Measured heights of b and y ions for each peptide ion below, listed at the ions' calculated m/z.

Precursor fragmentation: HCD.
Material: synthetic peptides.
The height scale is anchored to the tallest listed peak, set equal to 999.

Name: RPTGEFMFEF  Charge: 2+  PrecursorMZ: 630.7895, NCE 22
548.250 999 b9++
166.086 488 y1+
1007.418 201 y8+

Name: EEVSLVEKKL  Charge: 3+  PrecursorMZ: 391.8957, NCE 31
616.403 999 y5+
260.197 630 y2+
408.763 628 y7++
388.292 530 y3+
517.334 515 y4+
816.519 315 y7+
132.102 198 y1+
308.705 192 y5++
365.247 171 y6++
729.487 169 y6+
458.297 135 y8++
259.092 95 b2+
521.793 28 b9++

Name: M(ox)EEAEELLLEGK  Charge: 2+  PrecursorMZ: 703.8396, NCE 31
1001.551 999 y9+
277.085 912 b2+
204.134 895 y2+
406.128 883 b3+
446.261 749 y4+
1130.594 697 y10+
930.514 662 y8+
333.177 563 y3+
801.472 512 y7+
559.345 440 y5+
147.113 356 y1+
672.429 323 y6+
1259.637 226 y11+
848.334 155 b7+
735.250 150 b6+
477.165 146 b4+
606.208 109 b5+
1074.502 63 b9+